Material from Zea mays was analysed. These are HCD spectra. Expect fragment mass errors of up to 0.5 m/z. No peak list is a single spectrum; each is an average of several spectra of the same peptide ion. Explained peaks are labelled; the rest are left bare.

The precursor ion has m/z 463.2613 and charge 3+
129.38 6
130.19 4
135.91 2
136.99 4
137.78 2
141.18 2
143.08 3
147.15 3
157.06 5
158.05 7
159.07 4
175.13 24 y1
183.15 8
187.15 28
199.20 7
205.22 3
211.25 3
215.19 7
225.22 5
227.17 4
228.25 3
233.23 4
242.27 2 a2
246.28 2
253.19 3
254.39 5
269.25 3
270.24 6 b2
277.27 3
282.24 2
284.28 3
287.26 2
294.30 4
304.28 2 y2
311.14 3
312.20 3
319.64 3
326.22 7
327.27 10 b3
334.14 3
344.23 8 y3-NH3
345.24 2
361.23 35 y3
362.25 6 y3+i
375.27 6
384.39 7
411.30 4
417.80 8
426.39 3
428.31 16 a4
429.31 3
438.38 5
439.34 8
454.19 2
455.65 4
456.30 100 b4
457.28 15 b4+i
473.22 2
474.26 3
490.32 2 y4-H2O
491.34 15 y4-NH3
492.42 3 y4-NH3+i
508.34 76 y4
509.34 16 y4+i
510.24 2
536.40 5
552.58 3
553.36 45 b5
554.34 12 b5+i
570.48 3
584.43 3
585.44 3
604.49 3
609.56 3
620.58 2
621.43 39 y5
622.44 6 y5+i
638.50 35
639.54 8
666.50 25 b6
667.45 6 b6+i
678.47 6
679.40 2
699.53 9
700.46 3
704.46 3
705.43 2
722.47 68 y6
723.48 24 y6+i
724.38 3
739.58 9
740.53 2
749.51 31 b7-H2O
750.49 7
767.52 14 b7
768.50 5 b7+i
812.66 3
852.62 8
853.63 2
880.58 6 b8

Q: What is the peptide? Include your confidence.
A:
#1 RLGEPITLFGER (prob. 99%)

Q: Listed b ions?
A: b2, b3, b4, b5, b6, b7 and b8.

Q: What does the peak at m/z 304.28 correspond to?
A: m/z 304.28, ion y2, the last 2 residues (ER), charge 1+.